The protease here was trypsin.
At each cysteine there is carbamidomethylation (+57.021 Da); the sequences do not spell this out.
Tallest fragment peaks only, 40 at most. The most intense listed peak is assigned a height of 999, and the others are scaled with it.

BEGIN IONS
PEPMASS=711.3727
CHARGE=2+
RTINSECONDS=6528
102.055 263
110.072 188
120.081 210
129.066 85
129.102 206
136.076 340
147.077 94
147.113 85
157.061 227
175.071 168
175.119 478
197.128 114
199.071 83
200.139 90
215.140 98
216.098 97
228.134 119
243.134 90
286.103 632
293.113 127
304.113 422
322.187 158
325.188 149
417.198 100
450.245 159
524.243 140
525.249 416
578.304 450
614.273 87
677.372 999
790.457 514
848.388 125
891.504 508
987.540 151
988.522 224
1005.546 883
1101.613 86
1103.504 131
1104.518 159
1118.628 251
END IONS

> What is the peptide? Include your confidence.
SSELNTIVQQFR (99%)

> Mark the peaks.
{"y5": 677.372, "y8": 1005.546, "b3-H2O": 286.103, "y6": 790.457, "y7": 891.504, "y1": 175.119, "y4": 578.304, "b3": 304.113, "Imm-E": 102.055, "y9": 1118.628, "b2-H2O": 157.061, "y8-NH3": 988.522, "Imm-F": 120.081, "b2": 175.071, "y3": 450.245, "y2": 322.187, "y8-H2O": 987.540, "internal LN": 228.134, "internal TI-H2O": 197.128, "b4": 417.198, "internal TI": 215.140, "internal NT": 216.098, "a2": 147.077, "internal EL": 243.134, "internal LN-CO": 200.139, "b6-H2O": 614.273, "y9-NH3": 1101.613}